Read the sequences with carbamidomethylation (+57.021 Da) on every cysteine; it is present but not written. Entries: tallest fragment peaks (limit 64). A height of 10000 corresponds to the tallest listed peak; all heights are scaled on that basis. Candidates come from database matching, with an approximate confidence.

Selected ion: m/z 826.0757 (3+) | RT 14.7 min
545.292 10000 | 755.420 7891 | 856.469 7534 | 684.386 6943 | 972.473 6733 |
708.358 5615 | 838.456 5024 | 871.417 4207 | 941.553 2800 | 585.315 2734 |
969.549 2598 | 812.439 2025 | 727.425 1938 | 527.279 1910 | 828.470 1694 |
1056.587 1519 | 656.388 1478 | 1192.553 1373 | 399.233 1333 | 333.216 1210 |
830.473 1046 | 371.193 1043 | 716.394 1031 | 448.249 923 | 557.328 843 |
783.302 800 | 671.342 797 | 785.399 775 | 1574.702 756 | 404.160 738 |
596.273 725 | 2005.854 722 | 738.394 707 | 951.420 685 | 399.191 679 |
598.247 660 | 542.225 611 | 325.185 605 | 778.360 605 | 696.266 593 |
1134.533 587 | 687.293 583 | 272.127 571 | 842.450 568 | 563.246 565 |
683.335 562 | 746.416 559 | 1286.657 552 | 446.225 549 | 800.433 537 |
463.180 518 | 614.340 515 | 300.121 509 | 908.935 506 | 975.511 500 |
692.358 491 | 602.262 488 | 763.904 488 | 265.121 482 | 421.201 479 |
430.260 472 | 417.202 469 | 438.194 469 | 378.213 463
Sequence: RLEWVAYISNGGGSTYYPDTVK (prob. 60%)
Matched peaks:
mz,ion
399.233,b3
585.315,b4
684.386,b5
755.420,b6
378.213,b6²⁺
738.394,b6-NH3
656.388,a5
727.425,a6

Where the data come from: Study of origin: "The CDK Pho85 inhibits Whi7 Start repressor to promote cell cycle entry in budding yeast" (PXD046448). Sampled organism(s): Saccharomyces cerevisiae. The sample: genotype: wild type. Proteins were digested with trypsin.